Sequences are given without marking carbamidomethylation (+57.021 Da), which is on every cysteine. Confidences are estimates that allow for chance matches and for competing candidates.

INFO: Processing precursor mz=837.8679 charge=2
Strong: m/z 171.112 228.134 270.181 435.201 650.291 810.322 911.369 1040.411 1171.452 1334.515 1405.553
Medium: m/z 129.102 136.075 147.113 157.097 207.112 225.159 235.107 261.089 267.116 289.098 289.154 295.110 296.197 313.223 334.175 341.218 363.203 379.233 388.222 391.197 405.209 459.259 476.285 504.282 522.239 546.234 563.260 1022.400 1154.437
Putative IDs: {"IGVAYMETCSQCQK": 0.99}
Calculated mass: 1673.7211 Da
Mass error: +0.1 ppm
Bonds covered: 11 of 13
Order not shown by the fragments: I1-G2, C12-Q13
Interpreted peaks: 129.102 [y1-H2O], 136.075 [Imm-Y], 147.113 [y1], 157.097 [internal GV], 171.112 [b2], 207.112 [internal AY-CO], 228.134 [internal GVA], 235.107 [internal AY], 261.089 [internal ME], 267.116 [internal YM-CO], 270.181 [b3], 289.098 [internal QC], 295.110 [internal YM], 313.223 [a4], 334.175 [internal VAY], 341.218 [b4], 391.197 [internal GVAY], 435.201 [y3], 476.285 [a5], 504.282 [b5], 546.234 [y4-NH3], 563.260 [y4], 650.291 [y5], 810.322 [y6], 911.369 [y7], 1022.400 [y8-H2O], 1040.411 [y8], 1171.452 [y9], 1334.515 [y10], 1405.553 [y11]

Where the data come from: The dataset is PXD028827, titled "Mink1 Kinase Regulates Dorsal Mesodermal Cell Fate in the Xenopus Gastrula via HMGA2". The sample originates from Xenopus tropicalis. The sample: material: whole embryo lysate, soluble fraction; genotype: mink1 crispant; treatment: Cas9 with mink1 sgRNA injection; time: stage 10. Acquisition instrument: LTQ Orbitrap Elite.